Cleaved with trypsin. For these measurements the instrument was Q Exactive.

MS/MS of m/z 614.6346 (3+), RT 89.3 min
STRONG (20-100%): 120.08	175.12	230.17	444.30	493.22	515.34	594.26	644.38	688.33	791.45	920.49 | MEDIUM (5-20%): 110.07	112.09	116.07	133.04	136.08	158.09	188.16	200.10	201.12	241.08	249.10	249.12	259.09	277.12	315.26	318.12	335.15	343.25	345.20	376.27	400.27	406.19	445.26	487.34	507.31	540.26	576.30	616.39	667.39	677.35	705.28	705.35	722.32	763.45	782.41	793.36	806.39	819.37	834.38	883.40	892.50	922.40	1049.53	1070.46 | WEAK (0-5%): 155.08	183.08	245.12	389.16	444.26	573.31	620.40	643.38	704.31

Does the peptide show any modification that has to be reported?
Modified: yes (a TMT 6/10/11-plex tag on the N-terminus and carbamidomethylation on C13).

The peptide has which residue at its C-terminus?
Arginine (R)

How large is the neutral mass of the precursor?
A neutral mass of 1840.882 Da follows from (m/z − 1.00728) × 3.

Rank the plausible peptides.
[TMT6plex]-LTAEFEEAQTSAC[Carbamidomethyl]R (0.99)

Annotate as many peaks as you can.
- immonium R-NH3, 112.09
- immonium F, 120.08
- immonium C(cam), 133.04
- y1-NH3, 158.09
- y1, 175.12
- internal AQ, 200.10
- cleaved tag, 230.17
- internal EE-H2O, 241.08
- internal EF-CO, 249.12
- internal EE, 259.09
- internal EF, 277.12
- a1, 315.26
- y2-NH3, 318.12
- y2, 335.15
- b1, 343.25
- y3-NH3, 389.16
- y3, 406.19
- b2, 444.30
- a3, 487.34
- y4, 493.22
- b3, 515.34
- y5, 594.26
- a4, 616.39
- b4, 644.38
- y6-H2O, 704.31
- y6, 722.32
- a5, 763.45
- b5, 791.45
- y7, 793.36
- a6, 892.50
- b6, 920.49
- y8, 922.40
- b7, 1049.53

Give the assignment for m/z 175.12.
m/z 175.12 is labelled y1, which refers to the last residue (R), charge 1+.

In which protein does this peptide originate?
Ribosome-binding protein 1 (RRBP1, Q9P2E9), residues 1311 to 1324.